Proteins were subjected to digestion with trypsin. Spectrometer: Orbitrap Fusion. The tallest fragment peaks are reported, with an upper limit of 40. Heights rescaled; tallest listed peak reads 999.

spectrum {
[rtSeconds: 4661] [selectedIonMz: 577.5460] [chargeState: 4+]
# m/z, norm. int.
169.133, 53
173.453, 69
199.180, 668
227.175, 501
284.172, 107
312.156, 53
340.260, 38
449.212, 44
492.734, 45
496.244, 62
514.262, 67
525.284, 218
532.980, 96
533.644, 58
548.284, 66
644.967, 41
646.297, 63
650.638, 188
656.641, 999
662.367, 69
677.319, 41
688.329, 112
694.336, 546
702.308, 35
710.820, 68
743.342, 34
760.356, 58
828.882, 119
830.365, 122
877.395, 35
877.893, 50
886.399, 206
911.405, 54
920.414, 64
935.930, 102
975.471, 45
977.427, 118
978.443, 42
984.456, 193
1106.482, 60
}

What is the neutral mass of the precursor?
2306.155 Da [(m/z − 1.00728) × 4].

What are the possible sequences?
LLLPVDHVEGKEFSNDTEHK
Estimated confidence: 99%

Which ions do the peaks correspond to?
y17^3 = 656.641, a2 = 199.180, y18^3 = 694.336, b2 = 227.175, y15^2 = 886.399, y17^2 = 984.456, y7 = 830.365, y14^2 = 828.882, y8 = 977.427, y2 = 284.172, y16^2 = 935.930, y12^2 = 710.820, y4 = 514.262, internal PVDHV = 548.284, y11^2 = 646.297, y9 = 1106.482, y13^2 = 760.356, internal PVD = 312.156, y15-17^2 = 877.893, y17^4 = 492.734, internal PVDH = 449.212, b3 = 340.260, y12-17^2 = 702.308, y15-18^2 = 877.395